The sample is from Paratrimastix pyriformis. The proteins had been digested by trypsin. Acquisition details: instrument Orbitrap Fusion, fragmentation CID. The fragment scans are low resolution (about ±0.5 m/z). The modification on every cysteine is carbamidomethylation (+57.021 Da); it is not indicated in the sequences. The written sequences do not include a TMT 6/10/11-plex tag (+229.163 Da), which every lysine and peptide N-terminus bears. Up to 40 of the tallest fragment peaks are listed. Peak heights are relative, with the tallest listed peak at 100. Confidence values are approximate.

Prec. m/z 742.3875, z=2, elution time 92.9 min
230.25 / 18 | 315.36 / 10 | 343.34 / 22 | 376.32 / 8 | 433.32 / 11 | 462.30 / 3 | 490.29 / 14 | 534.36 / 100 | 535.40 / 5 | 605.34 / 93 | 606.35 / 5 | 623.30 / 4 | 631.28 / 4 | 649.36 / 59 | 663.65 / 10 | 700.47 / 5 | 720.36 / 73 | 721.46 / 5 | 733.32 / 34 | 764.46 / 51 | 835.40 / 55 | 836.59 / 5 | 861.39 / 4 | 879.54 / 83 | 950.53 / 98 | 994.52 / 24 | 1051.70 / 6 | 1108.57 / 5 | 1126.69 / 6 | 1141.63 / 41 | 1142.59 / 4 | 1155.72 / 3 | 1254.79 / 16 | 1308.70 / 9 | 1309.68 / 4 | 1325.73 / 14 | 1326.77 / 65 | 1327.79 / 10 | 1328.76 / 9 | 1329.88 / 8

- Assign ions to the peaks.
  a1 = 315.36; b1 = 343.34; y1 = 376.32; y2 = 433.32; a2 = 462.30; b2 = 490.29; y3 = 534.36; y3 isotope = 535.40; b3 = 605.34; b3 isotope = 606.35; y4-H2O = 631.28; y4 = 649.36; b4 = 720.36; b4 isotope = 721.46; prec-H2O^2+ = 733.32; y5 = 764.46; b5 = 835.40; b5 isotope = 836.59; y6-H2O = 861.39; y6 = 879.54; b6 = 950.53; y7 = 994.52; b7 = 1051.70; b8 = 1108.57; y8 = 1141.63; y8 isotope = 1142.59

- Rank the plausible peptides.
  LFDDDDTGK
Est. probability: 99%

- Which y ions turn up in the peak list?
  y1, y2, y3, y4, y5, y6, y7 and y8.